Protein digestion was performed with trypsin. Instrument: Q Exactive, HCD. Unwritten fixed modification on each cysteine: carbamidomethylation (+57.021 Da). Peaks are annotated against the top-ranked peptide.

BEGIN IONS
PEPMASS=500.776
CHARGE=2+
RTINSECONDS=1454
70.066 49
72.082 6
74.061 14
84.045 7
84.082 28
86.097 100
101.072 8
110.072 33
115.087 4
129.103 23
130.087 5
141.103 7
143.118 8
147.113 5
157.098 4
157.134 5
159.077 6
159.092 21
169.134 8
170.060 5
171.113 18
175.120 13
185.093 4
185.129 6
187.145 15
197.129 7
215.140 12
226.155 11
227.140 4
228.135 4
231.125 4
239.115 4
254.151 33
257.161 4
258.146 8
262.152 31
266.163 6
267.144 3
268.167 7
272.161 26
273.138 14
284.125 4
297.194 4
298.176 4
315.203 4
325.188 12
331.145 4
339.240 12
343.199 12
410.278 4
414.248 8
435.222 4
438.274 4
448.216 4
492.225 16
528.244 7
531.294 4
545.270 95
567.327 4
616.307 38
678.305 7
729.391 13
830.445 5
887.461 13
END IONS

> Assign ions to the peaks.
175.12 = y1 +R, 262.15 = y2 +S, 448.22 = y4 +GE, 545.27 = y5 +P, 273.14 = y5(2+), 616.31 = y6 +A, 729.39 = y7 +L, 830.45 = y8 +T, 887.46 = y9 +G, 171.11 = b2 +IG, 272.16 = b3 +T, 528.24 = y5-NH3, 254.15 = b3-H2O, 438.27 = b5-H2O, 143.12 = a2, 157.13 = int LA-CO, 159.08 = int GT, 185.13 = int LA, 187.15 = int TL-CO, 197.13 = int TL-H2O, 215.14 = int TL, 284.13 = int PGE, 343.20 = int GTLA, 70.07 = Imm-P, 74.06 = Imm-T, 84.05 = Imm-E-H2O, 86.10 = Imm-L/I

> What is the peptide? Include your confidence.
{"IGTLAPGESR": "99%"}

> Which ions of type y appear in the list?
y1, y2, y4, y5, y6, y7, y8 and y9.

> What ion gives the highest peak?
The peak at m/z 86.097 is assigned to Imm-L/I, which represents the immonium ion of leucine or isoleucine.

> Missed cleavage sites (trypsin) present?
No missed cleavages.

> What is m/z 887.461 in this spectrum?
m/z 887.461, ion y9, the last 9 residues (GTLAPGESR), charge 1+.